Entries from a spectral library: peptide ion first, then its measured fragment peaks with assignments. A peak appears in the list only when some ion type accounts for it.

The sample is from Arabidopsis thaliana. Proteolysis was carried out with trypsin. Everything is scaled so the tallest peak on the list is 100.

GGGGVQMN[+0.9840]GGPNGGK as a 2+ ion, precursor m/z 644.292
147.113 [5.5%] = y1
172.071 [3.6%] = b3
186.122 [2.6%] = y2-18
201.099 [14.5%] = a4
204.134 [5.1%] = y2
229.093 [33.5%] = b4
243.145 [3.2%] = y3-18
261.155 [13.9%] = y3
300.166 [73.5%] = a5
328.161 [22.6%] = b5
375.200 [4.0%] = y4
455.224 [6.6%] = y5-17
472.252 [18.4%] = y5
586.294 [43.7%] = y7
684.294 [6.4%] = y8-17
701.320 [100.0%] = y8
832.363 [81.2%] = y9
943.398 [66.6%] = y10-17
960.417 [40.4%] = y10
Estimated confidence: 99%

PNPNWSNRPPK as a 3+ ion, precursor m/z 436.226
147.112 [14.8%] = y1
159.089 [20.1%] = imm W
184.106 [22.4%] = a2
195.075 [15.2%] = b2-17
212.103 [100.0%] = b2
244.163 [13.9%] = y2
341.217 [17.9%] = y3
539.777 [11.7%] = y9-17(2+)
548.287 [74.1%] = y9(2+)
605.301 [13.6%] = y10(2+)
611.357 [57.2%] = y5
698.390 [81.2%] = y6
884.466 [60.1%] = y7
998.510 [50.9%] = y8
Estimated confidence: 99%